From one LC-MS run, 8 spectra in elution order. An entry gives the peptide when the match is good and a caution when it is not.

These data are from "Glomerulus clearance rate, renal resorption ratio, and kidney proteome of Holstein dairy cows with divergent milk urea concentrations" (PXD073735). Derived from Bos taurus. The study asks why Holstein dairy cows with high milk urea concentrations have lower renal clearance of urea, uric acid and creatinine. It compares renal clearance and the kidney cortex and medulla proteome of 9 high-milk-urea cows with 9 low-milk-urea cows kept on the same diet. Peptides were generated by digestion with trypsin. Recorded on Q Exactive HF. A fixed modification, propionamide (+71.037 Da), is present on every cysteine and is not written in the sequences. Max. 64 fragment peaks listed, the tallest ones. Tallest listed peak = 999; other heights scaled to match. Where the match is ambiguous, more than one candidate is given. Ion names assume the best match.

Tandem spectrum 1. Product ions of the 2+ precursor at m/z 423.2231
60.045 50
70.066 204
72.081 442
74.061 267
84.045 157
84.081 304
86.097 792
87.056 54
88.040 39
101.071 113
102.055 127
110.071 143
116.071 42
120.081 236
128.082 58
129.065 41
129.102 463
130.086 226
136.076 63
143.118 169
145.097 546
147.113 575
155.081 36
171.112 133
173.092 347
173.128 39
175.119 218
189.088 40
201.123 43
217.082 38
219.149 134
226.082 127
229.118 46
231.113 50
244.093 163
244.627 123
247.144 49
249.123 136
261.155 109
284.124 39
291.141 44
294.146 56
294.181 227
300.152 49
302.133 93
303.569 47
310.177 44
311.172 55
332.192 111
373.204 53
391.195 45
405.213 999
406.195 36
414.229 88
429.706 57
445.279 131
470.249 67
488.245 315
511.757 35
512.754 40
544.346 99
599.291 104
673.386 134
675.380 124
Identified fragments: none made
Possible peptides: unassigned
Some peaks fit a peptide that may have been co-isolated: TAEVLANK, 2+, precursor 423.24. Ions: 147.113 (y1); 173.092 (b2); 261.155 (y2); 302.133 (b3); 332.192 (y3); 445.279 (y4); 544.346 (y5); 673.386 (y6)

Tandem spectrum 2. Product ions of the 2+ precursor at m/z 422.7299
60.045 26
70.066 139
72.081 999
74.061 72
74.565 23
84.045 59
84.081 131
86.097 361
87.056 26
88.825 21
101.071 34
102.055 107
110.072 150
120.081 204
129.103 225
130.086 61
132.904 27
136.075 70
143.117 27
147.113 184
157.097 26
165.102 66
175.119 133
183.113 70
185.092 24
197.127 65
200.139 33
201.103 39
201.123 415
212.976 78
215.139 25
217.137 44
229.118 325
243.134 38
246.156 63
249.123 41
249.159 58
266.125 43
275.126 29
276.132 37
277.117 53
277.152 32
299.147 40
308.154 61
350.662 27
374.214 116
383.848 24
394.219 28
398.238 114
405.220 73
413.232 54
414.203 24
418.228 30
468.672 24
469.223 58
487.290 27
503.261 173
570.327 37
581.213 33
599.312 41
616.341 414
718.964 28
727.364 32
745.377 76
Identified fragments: 175.119 (y1 +R); 246.156 (y2 +A); 374.214 (y3 +Q); 503.261 (y4 +E); 616.341 (y5 +I); 745.377 (y6 +E); 229.118 (b2 +VE); 599.312 (b5 +IEQ); 727.364 (y6-H2O); 201.123 (a2); 215.139 (internal EI-CO); 243.134 (internal EI); 72.081 (Imm-V); 84.045 (Imm-E-H2O); 86.097 (Imm-L/I); 101.071 (Imm-Q); 102.055 (Imm-E)
Possible peptides:
* VEIEQAR (90%)
Modified residues: none | Precursor mass error: +0.3 ppm | Matched intensity: 55% | Bonds covered: 6 of 6 | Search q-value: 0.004 | Order taken from the database: none

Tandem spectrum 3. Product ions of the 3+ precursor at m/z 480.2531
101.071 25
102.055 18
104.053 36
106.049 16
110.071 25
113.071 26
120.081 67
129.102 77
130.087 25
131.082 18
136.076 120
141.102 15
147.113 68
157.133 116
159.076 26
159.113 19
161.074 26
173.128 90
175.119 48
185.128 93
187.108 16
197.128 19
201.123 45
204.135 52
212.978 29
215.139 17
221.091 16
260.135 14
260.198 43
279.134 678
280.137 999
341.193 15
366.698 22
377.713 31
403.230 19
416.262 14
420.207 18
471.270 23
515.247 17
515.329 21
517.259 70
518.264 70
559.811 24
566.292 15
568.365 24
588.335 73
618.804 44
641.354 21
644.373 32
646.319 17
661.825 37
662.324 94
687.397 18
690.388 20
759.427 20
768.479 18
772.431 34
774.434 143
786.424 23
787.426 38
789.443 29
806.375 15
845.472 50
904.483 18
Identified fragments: none made
Possible peptides: unidentified

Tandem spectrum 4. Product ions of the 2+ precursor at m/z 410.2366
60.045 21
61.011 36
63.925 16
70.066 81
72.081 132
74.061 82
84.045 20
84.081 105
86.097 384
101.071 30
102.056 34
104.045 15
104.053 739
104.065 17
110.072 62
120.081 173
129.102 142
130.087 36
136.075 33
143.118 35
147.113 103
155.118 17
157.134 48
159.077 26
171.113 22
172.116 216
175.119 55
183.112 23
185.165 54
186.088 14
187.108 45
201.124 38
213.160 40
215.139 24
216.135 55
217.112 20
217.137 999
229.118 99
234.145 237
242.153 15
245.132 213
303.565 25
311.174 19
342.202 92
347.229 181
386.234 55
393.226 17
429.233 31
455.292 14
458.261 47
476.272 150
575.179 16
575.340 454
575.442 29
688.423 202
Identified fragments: 147.113 (y1 +K); 234.145 (y2 +S); 347.229 (y3 +L); 476.272 (y4 +E); 575.340 (y5 +V); 688.423 (y6 +L); 245.132 (b2 +ML); 129.102 (y1-H2O); 130.087 (y1-NH3); 216.135 (y2-H2O); 458.261 (y4-H2O); 217.137 (a2); 183.112 (internal LS-H2O); 185.165 (internal LV-CO); 201.124 (internal LS); 213.160 (internal LV); 229.118 (internal VE); 342.202 (internal LVE); 429.233 (internal VELS); 60.045 (Imm-S); 72.081 (Imm-V); 84.045 (Imm-E-H2O); 84.081 (Imm-K-NH3); 86.097 (Imm-L/I); 102.056 (Imm-E); 104.053 (Imm-M)
Possible peptides:
* MLVELSK (95%)
Modified residues: none | Precursor mass error: +1.8 ppm | Matched intensity: 79% | Bonds covered: 6 of 6 | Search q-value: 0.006 | Protein match: T-complex protein 1 subunit delta (CCT4, Q2T9X2) | Order taken from the database: none

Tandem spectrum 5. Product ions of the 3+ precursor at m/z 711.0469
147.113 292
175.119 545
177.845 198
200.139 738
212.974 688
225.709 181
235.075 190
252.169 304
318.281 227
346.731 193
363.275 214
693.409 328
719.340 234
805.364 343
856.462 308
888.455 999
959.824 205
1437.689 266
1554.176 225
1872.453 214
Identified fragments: none made
Possible peptides: no confident match

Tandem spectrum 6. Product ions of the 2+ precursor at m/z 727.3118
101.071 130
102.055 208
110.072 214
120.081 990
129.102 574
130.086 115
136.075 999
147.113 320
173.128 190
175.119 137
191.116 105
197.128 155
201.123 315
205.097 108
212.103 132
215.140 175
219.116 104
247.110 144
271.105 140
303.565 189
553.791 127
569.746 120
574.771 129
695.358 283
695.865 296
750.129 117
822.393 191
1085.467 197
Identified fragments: none made
Possible peptides: unknown

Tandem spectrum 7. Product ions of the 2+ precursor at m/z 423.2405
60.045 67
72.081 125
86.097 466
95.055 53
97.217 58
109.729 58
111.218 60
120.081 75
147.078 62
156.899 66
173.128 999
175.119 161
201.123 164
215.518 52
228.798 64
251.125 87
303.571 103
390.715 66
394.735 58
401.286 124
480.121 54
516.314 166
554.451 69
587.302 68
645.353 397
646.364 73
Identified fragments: 175.119 (y1 +R); 401.286 (y3 +LL); 516.314 (y4 +D); 645.353 (y5 +E); 201.123 (b2 +SL); 60.045 (a1); 173.128 (a2); 86.097 (Imm-L/I)
Possible peptides:
* SLEDLLR (55%)
* SIEEVLR (15%)
* SLEDLIR (10%)

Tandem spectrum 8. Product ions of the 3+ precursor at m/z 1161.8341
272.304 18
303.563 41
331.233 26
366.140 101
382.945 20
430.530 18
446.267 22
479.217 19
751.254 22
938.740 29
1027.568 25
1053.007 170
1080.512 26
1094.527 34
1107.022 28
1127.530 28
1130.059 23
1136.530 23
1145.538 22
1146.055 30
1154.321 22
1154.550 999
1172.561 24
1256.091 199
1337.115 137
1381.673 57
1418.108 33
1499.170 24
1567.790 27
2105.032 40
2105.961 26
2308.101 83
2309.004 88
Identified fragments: none made
Possible peptides: unknown